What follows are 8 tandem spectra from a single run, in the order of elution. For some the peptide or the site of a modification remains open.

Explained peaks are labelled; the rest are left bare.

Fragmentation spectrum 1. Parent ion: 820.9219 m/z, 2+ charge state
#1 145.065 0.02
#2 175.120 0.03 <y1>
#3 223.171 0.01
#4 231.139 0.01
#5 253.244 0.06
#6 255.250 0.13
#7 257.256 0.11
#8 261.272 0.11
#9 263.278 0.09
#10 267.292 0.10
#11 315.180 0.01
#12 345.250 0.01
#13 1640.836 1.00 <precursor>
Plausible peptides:
#1 [TMTpro]-STVAGESGSADTVR (60%)
Observed mass: 1639.829 Da

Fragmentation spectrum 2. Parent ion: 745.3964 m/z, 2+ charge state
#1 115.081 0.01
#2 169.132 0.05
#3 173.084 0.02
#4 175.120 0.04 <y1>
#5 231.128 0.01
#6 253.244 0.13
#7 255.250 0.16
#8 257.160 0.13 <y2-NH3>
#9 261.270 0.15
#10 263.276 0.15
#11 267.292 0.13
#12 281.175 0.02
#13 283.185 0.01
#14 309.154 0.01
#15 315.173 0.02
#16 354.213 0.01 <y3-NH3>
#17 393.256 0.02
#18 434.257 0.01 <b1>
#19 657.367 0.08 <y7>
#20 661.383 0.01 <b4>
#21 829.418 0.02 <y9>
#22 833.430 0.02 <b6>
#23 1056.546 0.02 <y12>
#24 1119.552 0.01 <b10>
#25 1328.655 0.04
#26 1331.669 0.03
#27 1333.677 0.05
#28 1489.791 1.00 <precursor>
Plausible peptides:
#1 [TMTpro]-EAGVGN[Deamidated]GASAPVR (80%)
Observed mass: 1488.778 Da

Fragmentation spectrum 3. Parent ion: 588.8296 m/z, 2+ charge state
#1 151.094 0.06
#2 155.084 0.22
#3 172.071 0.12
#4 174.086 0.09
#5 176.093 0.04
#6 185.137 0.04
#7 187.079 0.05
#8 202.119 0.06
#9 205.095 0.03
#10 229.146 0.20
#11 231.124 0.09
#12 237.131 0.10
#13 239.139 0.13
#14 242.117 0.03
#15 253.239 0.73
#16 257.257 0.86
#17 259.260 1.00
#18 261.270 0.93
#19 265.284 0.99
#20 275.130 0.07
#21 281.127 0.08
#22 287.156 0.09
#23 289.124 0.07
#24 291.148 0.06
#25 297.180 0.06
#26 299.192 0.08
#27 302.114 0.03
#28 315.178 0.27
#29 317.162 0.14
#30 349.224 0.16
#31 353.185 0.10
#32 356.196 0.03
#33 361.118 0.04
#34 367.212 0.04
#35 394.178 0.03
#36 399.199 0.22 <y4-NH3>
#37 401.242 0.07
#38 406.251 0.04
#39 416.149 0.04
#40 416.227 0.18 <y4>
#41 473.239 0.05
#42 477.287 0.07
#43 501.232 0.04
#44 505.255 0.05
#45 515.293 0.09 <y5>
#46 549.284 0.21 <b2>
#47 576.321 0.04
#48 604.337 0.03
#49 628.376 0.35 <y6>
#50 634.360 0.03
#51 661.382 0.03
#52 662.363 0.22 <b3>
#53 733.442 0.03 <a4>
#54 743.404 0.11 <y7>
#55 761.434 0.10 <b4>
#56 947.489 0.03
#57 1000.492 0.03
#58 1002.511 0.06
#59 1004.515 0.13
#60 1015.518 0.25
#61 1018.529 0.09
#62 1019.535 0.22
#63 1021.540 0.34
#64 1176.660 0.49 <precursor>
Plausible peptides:
#1 [TMTpro]-EDLVPGSR (60%)
Observed mass: 1175.645 Da

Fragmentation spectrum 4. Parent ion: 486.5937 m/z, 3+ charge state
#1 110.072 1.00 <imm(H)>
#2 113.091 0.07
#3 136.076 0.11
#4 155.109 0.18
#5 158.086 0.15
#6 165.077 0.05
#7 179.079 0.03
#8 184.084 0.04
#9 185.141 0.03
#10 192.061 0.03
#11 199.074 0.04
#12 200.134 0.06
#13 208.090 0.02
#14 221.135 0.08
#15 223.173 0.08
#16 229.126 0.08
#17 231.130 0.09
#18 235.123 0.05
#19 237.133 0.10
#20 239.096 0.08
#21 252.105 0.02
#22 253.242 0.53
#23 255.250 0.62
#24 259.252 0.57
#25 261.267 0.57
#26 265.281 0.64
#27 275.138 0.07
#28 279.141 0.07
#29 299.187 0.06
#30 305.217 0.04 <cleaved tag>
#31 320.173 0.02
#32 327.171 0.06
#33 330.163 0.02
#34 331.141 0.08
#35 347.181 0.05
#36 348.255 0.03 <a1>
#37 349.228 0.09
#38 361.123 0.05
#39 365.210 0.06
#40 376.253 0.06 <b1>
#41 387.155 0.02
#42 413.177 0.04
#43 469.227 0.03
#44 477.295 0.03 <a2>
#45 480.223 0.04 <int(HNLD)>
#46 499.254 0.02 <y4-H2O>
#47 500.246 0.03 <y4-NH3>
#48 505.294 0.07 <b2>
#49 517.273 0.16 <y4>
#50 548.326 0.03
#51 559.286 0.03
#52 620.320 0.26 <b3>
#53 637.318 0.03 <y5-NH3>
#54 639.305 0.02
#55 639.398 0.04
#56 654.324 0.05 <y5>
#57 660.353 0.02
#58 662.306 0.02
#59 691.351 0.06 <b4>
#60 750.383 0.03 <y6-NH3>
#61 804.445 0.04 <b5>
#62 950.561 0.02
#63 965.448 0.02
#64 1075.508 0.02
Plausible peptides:
#1 [TMTpro]-AEDALHNLDR (65%)
Observed mass: 1456.759 Da

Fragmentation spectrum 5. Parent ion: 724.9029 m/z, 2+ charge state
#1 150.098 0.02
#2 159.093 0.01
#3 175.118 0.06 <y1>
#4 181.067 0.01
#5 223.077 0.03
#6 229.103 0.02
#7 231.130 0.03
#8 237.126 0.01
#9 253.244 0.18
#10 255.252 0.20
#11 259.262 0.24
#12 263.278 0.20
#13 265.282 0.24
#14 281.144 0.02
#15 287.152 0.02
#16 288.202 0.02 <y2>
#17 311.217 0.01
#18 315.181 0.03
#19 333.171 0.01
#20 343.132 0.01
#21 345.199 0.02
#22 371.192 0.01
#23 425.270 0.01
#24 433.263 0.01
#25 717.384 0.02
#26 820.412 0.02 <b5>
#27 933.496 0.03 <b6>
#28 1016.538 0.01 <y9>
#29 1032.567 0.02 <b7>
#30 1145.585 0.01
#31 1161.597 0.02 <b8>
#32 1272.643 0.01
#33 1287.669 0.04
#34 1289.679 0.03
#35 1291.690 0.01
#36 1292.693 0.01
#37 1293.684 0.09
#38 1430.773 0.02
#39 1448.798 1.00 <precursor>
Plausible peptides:
#1 [TMTpro]-QENGSLVEIR (90%)
Modifications: a TMTpro tag on the N-terminus; Precursor error: -3.0 ppm; Observed mass: 1447.791 Da

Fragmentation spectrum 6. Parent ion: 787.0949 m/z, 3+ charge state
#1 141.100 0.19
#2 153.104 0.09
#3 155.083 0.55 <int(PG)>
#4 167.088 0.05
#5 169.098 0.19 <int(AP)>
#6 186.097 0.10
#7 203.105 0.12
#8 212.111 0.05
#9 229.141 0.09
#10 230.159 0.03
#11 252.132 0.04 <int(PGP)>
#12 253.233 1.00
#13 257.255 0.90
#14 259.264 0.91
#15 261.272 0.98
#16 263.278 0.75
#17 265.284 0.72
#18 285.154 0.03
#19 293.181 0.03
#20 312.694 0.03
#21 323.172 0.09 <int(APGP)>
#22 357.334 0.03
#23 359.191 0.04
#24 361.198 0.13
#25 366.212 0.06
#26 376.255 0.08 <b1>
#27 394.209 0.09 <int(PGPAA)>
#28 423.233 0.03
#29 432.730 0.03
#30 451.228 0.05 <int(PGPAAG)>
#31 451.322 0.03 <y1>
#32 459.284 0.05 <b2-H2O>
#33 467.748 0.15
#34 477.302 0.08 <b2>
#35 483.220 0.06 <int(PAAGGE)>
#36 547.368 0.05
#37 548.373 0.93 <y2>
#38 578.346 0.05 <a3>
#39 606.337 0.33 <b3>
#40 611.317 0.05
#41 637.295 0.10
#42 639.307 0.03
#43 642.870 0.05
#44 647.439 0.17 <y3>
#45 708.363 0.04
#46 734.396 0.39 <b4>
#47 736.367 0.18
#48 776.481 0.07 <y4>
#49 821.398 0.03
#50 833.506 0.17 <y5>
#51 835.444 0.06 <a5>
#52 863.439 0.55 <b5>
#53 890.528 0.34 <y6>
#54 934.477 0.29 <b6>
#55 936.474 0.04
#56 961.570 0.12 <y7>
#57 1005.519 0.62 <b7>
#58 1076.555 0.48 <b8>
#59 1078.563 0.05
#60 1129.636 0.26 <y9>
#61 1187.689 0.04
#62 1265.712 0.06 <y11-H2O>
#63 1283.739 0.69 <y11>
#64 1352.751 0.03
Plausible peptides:
#1 [TMTpro]-ATEQEAAAPGPAAGGEVPK[TMTpro] (99%)
Modifications: a TMTpro tag on the N-terminus and a TMTpro tag on K19; Precursor error: -2.0 ppm; Observed mass: 2358.263 Da

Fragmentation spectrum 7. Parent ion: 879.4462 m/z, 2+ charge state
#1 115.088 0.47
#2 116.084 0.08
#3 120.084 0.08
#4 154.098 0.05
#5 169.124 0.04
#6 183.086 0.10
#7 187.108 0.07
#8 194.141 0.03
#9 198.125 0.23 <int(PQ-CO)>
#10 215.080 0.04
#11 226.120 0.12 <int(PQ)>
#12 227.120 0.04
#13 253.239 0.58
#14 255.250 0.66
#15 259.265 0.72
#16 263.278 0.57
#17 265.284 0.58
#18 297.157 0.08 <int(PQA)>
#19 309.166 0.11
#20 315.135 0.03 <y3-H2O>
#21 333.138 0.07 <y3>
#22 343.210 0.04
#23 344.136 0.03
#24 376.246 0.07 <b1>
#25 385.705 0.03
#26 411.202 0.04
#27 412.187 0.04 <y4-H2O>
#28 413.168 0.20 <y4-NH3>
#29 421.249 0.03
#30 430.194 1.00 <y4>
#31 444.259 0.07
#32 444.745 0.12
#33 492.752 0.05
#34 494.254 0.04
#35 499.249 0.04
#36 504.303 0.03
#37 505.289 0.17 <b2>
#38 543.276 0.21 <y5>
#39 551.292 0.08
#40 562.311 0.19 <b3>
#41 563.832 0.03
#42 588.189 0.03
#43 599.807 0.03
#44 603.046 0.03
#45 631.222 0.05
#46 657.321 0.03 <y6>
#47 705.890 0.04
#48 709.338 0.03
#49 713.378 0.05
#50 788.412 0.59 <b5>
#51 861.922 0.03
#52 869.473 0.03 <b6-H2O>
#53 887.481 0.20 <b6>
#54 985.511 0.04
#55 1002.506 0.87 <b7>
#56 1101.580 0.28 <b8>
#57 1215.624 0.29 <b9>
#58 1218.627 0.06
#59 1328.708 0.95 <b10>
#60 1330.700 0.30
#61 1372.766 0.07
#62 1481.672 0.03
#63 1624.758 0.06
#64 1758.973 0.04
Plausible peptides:
#1 [TMTpro]-AEGPEVDVNLPQAD (99%)
Modifications: a TMTpro tag on the N-terminus; Precursor error: -1.5 ppm; Observed mass: 1756.878 Da

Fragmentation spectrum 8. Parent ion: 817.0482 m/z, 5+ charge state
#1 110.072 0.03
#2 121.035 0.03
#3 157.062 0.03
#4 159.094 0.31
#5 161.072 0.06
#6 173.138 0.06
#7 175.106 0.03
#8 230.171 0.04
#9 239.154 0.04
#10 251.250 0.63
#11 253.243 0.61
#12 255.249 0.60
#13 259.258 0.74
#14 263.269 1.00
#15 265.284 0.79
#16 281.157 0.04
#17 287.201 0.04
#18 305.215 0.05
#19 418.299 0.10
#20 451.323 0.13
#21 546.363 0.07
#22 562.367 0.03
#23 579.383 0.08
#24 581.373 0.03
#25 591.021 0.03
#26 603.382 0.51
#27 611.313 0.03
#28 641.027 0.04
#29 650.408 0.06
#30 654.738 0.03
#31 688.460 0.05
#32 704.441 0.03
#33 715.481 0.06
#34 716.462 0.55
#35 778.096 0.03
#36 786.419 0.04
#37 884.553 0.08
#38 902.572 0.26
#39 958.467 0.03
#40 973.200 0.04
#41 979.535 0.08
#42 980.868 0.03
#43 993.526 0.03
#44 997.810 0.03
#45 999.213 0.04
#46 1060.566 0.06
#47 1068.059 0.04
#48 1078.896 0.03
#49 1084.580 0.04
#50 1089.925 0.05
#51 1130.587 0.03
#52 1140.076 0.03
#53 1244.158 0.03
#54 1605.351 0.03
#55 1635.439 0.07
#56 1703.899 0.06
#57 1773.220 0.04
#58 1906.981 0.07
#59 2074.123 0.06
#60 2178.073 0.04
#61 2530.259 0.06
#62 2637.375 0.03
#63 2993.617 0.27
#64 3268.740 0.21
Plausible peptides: unassigned
Observed mass: 4080.205 Da

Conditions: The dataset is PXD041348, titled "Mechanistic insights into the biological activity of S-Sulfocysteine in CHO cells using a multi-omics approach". The origin of the sample is Cricetulus griseus. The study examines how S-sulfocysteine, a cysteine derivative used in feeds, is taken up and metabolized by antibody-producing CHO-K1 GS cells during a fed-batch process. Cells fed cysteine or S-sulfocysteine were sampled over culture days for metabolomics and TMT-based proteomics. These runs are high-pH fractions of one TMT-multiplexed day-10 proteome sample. Recorded for this sample: run type: fraction series; strain: CHO-K1 GS; material: cells; extract: tryptic peptides, high pH reversed-phase fraction; fraction: fraction 1. The proteins had been digested by trypsin. Instrument for these spectra: timsTOF Pro.